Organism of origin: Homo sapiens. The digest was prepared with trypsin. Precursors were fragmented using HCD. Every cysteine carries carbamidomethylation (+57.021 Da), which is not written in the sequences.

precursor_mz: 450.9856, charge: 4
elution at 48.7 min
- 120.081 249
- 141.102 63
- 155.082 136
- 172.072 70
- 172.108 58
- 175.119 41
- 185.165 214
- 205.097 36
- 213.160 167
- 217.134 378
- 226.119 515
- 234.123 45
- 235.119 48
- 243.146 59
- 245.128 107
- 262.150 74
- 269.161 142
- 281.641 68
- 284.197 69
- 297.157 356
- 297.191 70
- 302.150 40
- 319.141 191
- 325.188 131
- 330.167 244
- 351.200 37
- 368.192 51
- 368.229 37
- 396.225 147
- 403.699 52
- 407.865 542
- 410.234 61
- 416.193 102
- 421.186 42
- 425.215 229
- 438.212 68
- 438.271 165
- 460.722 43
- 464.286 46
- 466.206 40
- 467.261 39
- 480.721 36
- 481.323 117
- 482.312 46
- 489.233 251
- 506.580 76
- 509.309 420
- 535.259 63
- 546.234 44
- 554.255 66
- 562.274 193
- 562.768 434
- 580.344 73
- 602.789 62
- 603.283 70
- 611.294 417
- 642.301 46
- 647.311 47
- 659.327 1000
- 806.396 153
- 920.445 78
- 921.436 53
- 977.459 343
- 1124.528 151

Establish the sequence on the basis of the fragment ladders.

The precursor is at m/z 450.9856, its charge is 4+, and its neutral mass is 1799.913 Da.

For the y series, read from the C-terminus and start from water plus a proton (19.018):
y1 175.119: +156.101 = R
y2 262.150: +87.031 = S
y3 425.215: +163.065 = Y
y4 562.274: +137.059 = H
y5 659.327: +97.053 = P
y6 806.396: +147.069 = F
y7 920.445: +114.049 = N
y8 977.459: +57.014 = G
y9 1124.528: +147.069 = F
From the end of the y ladder to the whole peptide (MH+): 676.39 = a stretch of undetermined residues

From a start of one proton (1.007), the b ions read from the N-terminal end:
b2 213.160: +212.153 = a gap that may be L/I + V (this step gives no order)
b3 284.197: +71.037 = A
b5 438.271: +154.074 = a gap that may be G + P (this step gives no order)
b6 509.309: +71.038 = A
b7 580.344: +71.035 = A

From b 580.344, y 1124.528 and the neutral mass: 97.06 = P

Sequence with mass gaps: <gap 212.153>A<gap 154.074>AAPFGNFPHYSR.

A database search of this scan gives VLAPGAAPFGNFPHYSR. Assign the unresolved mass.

Gap 212.153 -> VL (212.152)
Gap 154.074 -> PG (154.074)
Its calculated mass is 1799.911 Da, and the precursor gives 1799.913.

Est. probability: 0.99
Annotated peaks: {"659.327": "y5", "407.865": "y10(3+)", "226.119": "int(APG)", "562.768": "y9(2+)", "509.309": "b6", "611.294": "y10(2+)", "217.134": "int(PF-CO)", "297.157": "int(APGA)", "977.459": "y8", "489.233": "y8(2+)", "120.081": "immonium F", "330.167": "y5(2+)", "425.215": "y3", "185.165": "a2", "562.274": "y4", "319.141": "int(FGN)", "213.160": "b2", "438.271": "b5", "806.396": "y6", "1124.528": "y9", "155.082": "int(PG)", "245.128": "int(PF)", "416.193": "int(PFGN)", "920.445": "y7", "506.580": "y14(3+)", "262.150": "y2", "580.344": "b7", "172.072": "int(GN)", "284.197": "b3", "281.641": "y4(2+)", "554.255": "y9-NH3(2+)", "403.699": "y6(2+)", "235.119": "int(PH)", "642.301": "y5-NH3", "460.722": "y7(2+)", "175.119": "y1", "302.150": "int(PFG)", "466.206": "int(FGNF)", "205.097": "int(FG)", "480.721": "y8-NH3(2+)"}